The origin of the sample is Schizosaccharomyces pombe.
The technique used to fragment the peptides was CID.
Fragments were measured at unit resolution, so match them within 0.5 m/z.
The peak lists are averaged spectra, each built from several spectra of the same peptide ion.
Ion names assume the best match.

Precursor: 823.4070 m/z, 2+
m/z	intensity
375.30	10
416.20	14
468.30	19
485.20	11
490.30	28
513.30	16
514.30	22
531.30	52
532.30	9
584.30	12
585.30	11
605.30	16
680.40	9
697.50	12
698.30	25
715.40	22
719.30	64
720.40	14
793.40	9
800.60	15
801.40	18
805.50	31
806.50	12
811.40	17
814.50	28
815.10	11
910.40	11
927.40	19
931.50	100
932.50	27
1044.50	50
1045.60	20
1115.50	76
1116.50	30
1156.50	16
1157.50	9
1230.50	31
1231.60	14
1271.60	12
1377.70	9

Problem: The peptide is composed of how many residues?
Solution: It has 15 residues.

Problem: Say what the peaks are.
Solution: 375.30 (y(3)+ +VEK), 490.30 (y(4)+ +D), 605.30 (y(5)+ +D), 719.30 (y(6)+ +N), 931.50 (y(8)+ +IV), 1044.50 (y(9)+ +L), 1115.50 (y(10)+ +A), 1230.50 (y(11)+ +D), 1377.70 (y(12)+ +F), 416.20 (b(4)+), 531.30 (b(5)+ +D), 715.40 (b(7)+ +AL), 927.40 (b(9)+ +IV), 1156.50 (b(11)+ +ND), 1271.60 (b(12)+ +D), 801.40 (y(7)-NH3+), 513.30 (b(5)-H2O+), 514.30 (b(5)-NH3+), 584.30 (b(6)-H2O+), 698.30 (b(7)-NH3+), 811.40 (b(8)-NH3+), 910.40 (b(9)-NH3+), 814.50 (precursor-H2O++), 532.30 (b(5)+ M+1), 720.40 (y(6)+ M+1), 932.50 (y(8)+ M+1), 1045.60 (y(9)+ M+1), 1116.50 (y(10)+ M+1), 1157.50 (b(11)+ M+1), 1231.60 (y(11)+ M+1)

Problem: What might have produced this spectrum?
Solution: PGNFDALIVNDDVEK
Reliability: confident, 99%
Competing matches: n/a